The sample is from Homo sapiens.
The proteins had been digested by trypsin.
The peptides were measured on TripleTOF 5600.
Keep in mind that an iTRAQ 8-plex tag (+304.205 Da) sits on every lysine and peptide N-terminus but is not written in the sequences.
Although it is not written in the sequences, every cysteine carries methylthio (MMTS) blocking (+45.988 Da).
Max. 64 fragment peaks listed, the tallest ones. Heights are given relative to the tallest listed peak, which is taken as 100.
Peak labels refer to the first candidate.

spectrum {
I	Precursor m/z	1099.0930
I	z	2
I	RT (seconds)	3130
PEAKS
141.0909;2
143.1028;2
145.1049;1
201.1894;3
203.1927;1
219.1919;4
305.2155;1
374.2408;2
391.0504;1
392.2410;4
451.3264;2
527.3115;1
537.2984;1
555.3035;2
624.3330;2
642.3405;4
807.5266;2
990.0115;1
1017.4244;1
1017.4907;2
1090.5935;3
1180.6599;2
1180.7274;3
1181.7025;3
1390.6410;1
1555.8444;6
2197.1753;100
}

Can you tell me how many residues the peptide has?
It has 13 residues.

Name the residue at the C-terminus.
Lysine, i.e. K.

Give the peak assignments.
y1 (451.33) | y4 (807.53) | y10 (1555.84) | b1 (392.24) | b2 (555.30) | b3 (642.34) | b6 (1017.49) | b9 (1390.64) | b2-18 (537.30) | b3-18 (624.33) | a2 (527.31) | prec-17^2 (1090.59) | prec (2197.18)

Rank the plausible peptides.
SYSPYDMLESIRK
Confidence in the match: near certain, 99%
Competing matches: none

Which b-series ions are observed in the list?
b1, b2, b3, b6 and b9.

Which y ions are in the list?
y1, y4 and y10.

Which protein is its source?
Annexin A2 (ANXA2, P07355), residues 234 to 246; number of other genes with the same peptide: 1.

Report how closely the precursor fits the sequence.
Referenced to the computed m/z of 1099.0928, the error is +0.2 ppm.